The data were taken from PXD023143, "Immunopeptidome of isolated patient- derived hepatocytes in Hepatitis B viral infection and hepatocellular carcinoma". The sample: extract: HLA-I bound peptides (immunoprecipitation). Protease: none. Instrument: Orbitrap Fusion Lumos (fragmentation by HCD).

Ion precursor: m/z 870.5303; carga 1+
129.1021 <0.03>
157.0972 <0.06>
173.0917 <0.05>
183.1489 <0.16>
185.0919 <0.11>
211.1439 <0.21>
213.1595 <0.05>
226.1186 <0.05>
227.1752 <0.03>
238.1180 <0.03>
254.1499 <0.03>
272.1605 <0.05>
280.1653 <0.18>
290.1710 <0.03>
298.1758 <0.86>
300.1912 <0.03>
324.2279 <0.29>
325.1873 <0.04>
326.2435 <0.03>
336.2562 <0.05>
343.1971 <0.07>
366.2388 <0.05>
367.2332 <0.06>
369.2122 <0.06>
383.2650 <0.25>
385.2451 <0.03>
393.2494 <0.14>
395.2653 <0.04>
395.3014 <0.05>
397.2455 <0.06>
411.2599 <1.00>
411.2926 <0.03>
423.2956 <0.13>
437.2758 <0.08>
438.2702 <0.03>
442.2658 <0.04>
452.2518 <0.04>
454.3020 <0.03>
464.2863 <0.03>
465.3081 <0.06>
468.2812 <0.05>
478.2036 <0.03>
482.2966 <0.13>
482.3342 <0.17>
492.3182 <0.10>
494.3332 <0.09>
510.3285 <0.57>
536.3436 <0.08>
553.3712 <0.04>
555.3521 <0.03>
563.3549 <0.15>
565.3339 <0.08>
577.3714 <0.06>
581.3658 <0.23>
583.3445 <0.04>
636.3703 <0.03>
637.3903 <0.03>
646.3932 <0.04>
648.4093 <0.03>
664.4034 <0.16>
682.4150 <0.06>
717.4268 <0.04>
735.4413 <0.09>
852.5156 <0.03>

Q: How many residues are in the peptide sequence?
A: 9 residues in total.

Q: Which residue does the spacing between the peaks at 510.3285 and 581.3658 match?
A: Delta = 71.0373; match: alanine (A) (residue mass 71.0371).

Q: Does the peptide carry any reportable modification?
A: None to report.

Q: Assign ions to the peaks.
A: 290.1710: y(3) +TAV, 185.0919: b(2) +SP, 298.1758: b(3) +I, 411.2599: b(4) +L, 510.3285: b(5) +V, 581.3658: b(6) +A, 682.4150: b(7) +T, 272.1605: y(3)-H2O, 343.1971: y(4)-H2O, 442.2658: y(5)-H2O, 555.3521: y(6)-H2O, 393.2494: b(4)-H2O, 492.3182: b(5)-H2O, 563.3549: b(6)-H2O, 664.4034: b(7)-H2O, 735.4413: b(8)-H2O, 157.0972: a(2), 383.2650: a(4), 482.3342: a(5), 553.3712: a(6), 852.5156: precursor-H2O, 173.0917: int AT, 183.1489: int PI-CO, 211.1439: int PI, 213.1595: int LV, 227.1752: int IL, 324.2279: int PIL, 326.2435: int ILV, 385.2451: int LVAT, 423.2956: int PILV, 494.3332: int PILVA

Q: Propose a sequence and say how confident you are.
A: {"SPILVATAV": "99%"}

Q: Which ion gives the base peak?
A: mz=411.2599; ion=b(4); description=the first 4 residues (SPIL), charge 1+

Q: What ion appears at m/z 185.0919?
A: Peak m/z 185.0919 -> b(2): the first 2 residues (SP), charge 1+.